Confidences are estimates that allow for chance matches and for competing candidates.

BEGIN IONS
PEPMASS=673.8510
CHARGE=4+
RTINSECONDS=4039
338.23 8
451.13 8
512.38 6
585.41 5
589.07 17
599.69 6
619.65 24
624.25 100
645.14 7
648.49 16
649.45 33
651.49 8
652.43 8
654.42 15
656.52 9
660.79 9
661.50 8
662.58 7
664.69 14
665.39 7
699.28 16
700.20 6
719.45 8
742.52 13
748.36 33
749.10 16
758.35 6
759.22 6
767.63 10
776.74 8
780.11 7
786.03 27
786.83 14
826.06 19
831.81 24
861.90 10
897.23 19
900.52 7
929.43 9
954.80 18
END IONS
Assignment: VTHLSLYDVMHTPGVAADLSHISTK
Confidence: 0.99
Close rivals: n/a
Monoisotopic mass: 2691.3690 Da
Error: +2.2 ppm
Bonds covered: 11 of 24
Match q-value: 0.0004
Neutral mass: 2691.375 Da
Annotated peaks: b13^2 or y21^3 = 748.36, y22^3 = 786.03, y23^3 = 831.81, b15^2 = 826.06, b17^2 = 897.23, b18^2 = 954.80, b12^2 or y14^2 = 699.28, y13^2 = 648.49, y6-H2O = 654.42, b16^2 = 861.90, y15^2 or b14-H2O^2 = 767.63, b8 = 929.43, b6 = 651.49, b3 = 338.23, y8 = 900.52, y15-H2O^2 = 758.35, y12^2 = 599.69, y5 = 585.41

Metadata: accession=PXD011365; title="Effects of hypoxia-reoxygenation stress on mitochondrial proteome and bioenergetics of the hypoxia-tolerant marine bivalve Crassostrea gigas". The sample was obtained from Magallana gigas. Recorded for this sample: material: gill mitochondria. The proteins were cleaved with trypsin. Fragmentation: CID. Fragments were measured at unit resolution, so match them within 0.5 m/z.